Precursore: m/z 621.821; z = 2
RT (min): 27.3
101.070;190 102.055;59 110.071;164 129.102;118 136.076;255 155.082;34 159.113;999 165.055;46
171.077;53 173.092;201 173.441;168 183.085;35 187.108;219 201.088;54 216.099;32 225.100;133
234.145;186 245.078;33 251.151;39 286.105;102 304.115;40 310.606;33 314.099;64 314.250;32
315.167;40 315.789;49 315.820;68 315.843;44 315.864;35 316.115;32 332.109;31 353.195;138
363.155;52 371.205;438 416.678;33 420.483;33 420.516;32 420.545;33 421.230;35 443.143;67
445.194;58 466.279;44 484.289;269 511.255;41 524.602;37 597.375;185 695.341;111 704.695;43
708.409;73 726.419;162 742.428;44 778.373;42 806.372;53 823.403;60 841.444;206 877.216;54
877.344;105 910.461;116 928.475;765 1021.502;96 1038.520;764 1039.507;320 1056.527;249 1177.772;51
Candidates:
  SVQSDELLHSK - very high, 99%
Modified residues: none
Calculated monoisotopic mass: 1241.6252 Da
Protein match: Mediator of RNA polymerase II transcription subunit 13 (MED13, Q9UHV7)
Taxon: Homo sapiens
Neutral mass: 1241.627 Da
Order not fixed by the main ion series: S1-V2, S10-K11
Peak assignments:
ion	m/z
a2	159.11
y8	928.48
y9-18	1038.52
y3	371.21
y9-17	1039.51
y4	484.29
y9	1056.53
b2	187.11
y7	841.44
immonium Q	101.07
y2	234.15
y5	597.38
immonium H	110.07
y6	726.42
y3-18	353.20
int. HS	225.10
y1-18	129.10
y8-18	910.46
y6-18	708.41
int. SDE-18	314.10
immonium E	102.06
int. SDEL	445.19
y4-18	466.28
b3	315.17
int. LH	251.15
int. DE	245.08
int. QS	216.10
int. SDE	332.11

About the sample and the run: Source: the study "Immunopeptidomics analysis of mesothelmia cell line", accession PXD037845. organism=Homo sapiens. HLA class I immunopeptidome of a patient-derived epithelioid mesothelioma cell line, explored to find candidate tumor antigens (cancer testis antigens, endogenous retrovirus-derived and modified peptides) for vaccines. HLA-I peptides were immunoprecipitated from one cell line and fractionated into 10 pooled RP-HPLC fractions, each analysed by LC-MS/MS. Digestion enzyme: none used. Analysis was carried out on Orbitrap Fusion.